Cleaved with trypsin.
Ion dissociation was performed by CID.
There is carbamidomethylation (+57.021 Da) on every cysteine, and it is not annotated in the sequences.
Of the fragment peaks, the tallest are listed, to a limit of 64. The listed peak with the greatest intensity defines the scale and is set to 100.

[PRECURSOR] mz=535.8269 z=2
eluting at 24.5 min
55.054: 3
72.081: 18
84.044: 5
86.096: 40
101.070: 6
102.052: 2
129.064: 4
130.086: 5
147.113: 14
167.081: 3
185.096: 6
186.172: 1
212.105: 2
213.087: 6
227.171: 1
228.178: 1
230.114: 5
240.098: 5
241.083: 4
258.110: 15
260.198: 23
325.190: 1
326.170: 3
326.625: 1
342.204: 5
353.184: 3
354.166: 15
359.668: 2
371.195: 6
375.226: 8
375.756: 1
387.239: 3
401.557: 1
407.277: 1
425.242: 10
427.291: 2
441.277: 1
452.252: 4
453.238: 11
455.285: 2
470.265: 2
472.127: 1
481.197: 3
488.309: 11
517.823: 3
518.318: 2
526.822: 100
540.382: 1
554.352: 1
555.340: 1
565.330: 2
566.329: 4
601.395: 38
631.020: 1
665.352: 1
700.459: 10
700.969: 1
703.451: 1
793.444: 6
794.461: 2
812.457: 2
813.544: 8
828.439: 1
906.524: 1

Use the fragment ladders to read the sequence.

The 2+ precursor at m/z 535.8269 corresponds to a neutral mass of 1069.639 Da.

y-ion series, C-terminus onward, starting at 19.018 (water plus a proton):
y1 147.113: +128.095 = K
y2 260.198: +113.085 = L/I
y3 375.226: +115.028 = D
y4 488.309: +113.083 = L/I
y5 601.395: +113.086 = L/I
y6 700.459: +99.064 = V
y7 813.544: +113.085 = L/I
Difference between MH+ and the last y ion: 257.10 = a mass that would fit A + W, or C(+57.02) + P, or E + Q

b ions: N-terminus first, starting mass one proton (1.007):
b2 258.110: +257.103 = a mass that would fit A + W, or C(+57.02) + P, or E + Q
b3 371.195: +113.085 = L/I
b4 470.265: +99.070 = V

Sequence with mass gaps: [257.103 Da]LVLLDLK. I and L are not distinguished.

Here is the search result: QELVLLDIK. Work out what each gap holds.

QE weighs 257.101, for the gap of 257.103.
Whole peptide: calculated 1069.638 Da, measured 1069.639.

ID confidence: high
Ion assignments: {"72.081": "immonium V", "84.044": "immonium E-H2O", "86.096": "immonium L/I", "101.070": "a1", "130.086": "y1-NH3", "147.113": "y1", "230.114": "a2", "240.098": "b2-H2O", "241.083": "b2-NH3", "258.110": "b2", "260.198": "y2", "342.204": "int(ELV)", "353.184": "b3-H2O", "354.166": "b3-NH3", "371.195": "b3", "375.226": "y3", "407.277": "y7++", "452.252": "b4-H2O", "453.238": "b4-NH3", "455.285": "int(ELVL)", "470.265": "b4", "488.309": "y4", "526.822": "parent-H2O++", "601.395": "y5", "700.459": "y6", "793.444": "b7-H2O", "813.544": "y7"}